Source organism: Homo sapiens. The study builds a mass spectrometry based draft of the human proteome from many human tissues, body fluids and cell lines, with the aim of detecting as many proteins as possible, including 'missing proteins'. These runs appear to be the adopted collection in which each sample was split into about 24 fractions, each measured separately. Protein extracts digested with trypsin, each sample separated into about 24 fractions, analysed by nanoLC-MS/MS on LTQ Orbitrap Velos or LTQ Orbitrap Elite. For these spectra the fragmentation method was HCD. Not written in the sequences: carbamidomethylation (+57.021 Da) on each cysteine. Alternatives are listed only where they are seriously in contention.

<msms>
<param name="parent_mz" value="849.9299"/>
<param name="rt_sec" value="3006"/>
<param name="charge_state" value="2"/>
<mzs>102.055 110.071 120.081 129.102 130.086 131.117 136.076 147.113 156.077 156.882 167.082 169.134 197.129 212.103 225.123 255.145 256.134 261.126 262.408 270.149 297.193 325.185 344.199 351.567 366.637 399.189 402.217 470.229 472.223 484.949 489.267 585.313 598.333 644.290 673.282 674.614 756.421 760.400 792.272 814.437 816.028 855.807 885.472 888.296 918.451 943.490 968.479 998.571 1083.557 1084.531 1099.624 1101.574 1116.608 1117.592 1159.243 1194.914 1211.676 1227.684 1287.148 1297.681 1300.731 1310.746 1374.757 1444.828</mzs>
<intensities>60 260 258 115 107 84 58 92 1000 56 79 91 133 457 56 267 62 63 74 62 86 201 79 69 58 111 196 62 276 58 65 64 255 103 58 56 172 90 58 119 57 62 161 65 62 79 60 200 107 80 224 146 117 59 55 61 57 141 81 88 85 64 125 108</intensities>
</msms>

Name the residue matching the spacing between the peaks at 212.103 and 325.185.
The gap is 113.082, which matches leucine or isoleucine (L/I), residue mass 113.084.

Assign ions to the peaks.
102.055 E immonium
110.071 H immonium
120.081 F immonium
156.077 y1
169.134 int(PV-28)
197.129 int(PV)
212.103 b2
255.145 y2
261.126 int(LM(+15.99))
297.193 a3
325.185 b3
344.199 int(PVF)
402.217 y3
472.223 b4
598.333 y5

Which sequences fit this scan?
PNLM(+15.99)QTLEGTPVFVH
Match confidence: confident, 99%

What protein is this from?
C-1-tetrahydrofolate synthase, cytoplasmic (MTHFD1, P11586), residues 621 to 635 (not unique: other genes encoding it, 1).